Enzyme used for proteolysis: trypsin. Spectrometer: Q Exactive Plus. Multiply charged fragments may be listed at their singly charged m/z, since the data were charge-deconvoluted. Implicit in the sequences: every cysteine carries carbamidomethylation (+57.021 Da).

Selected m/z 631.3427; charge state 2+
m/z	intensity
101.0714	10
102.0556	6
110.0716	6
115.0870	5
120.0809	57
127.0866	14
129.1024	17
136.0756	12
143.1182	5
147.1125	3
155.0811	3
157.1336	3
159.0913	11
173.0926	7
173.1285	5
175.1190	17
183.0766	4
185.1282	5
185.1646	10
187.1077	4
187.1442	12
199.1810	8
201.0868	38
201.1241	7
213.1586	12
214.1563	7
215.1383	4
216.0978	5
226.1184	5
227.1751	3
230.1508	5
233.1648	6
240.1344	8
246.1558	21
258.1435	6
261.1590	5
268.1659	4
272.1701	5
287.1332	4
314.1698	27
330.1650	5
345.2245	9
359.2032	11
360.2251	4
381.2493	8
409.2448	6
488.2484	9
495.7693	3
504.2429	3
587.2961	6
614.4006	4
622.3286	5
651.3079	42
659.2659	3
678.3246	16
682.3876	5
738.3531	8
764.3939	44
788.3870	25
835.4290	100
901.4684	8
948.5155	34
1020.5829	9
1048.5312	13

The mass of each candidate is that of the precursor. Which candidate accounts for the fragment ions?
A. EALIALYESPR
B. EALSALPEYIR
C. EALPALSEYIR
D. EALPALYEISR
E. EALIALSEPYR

Answer: A, EALIALYESPR.

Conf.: firm
Peak annotations: y7 (835.4290), y6 (764.3939), y5 (651.3079), b2 (201.0868), y8 (948.5155), b3 (314.1698), y1 (175.1190), imm Y (136.0756), y3 (359.2032), y4 (488.2484), internal LI-CO (199.1810), a2 (173.0926), b4-H2O (409.2448), a1 (102.0556), y2 (272.1701), internal AL (185.1282), b2-H2O (183.0766), internal AL-CO (157.1336), internal LI (227.1751)